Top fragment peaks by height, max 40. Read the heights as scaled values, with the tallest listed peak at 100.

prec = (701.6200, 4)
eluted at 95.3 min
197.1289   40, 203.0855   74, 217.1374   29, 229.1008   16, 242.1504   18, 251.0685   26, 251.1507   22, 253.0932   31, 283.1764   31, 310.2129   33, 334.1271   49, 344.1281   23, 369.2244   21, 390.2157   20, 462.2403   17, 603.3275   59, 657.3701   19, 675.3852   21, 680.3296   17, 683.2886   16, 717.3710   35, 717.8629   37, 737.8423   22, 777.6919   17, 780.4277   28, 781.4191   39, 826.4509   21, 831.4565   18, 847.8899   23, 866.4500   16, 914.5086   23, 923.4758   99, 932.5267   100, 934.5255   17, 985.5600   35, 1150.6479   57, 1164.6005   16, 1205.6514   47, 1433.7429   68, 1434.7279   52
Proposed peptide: MAMLQEEPVIVKPMPGKPNTQNPPR as its M+1 isotope (90%)
Mods: none
Chemical formula: C122H204N34O35S3
Monoisotopic mass: 2801.4390 Da
Protein: Transport and Golgi organization protein 1 homolog (MIA3, Q5JRA6)
Species: Homo sapiens
Precursor neutral mass: 2802.451 Da (M+1 peak)
What each peak is:
- y3, 369.2244
- y8, 923.4758
- y8 2+, 462.2403
- y11, 1205.6514
- y11 2+, 603.3275
- y13, 1433.7429
- y13 2+, 717.3710
- y14 2+, 781.4191
- y18 2+, 985.5600
- y18 3+, 657.3701
- b2, 203.0855
- b3, 334.1271
- PV internal, 197.1289
- PM internal, 229.1008
- LQ internal, 242.1504
- PGK internal, 283.1764
- PVI internal, 310.2129

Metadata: Sample source (organism): Homo sapiens. Conditions of this sample: material: colon mucosa biopsy (sigmoid); clinical group: healthy control; method: nanoLC C18, Q Exactive Plus, positive DDA, label-free. Digestion of the proteins employed trypsin. Peptides were fragmented with HCD.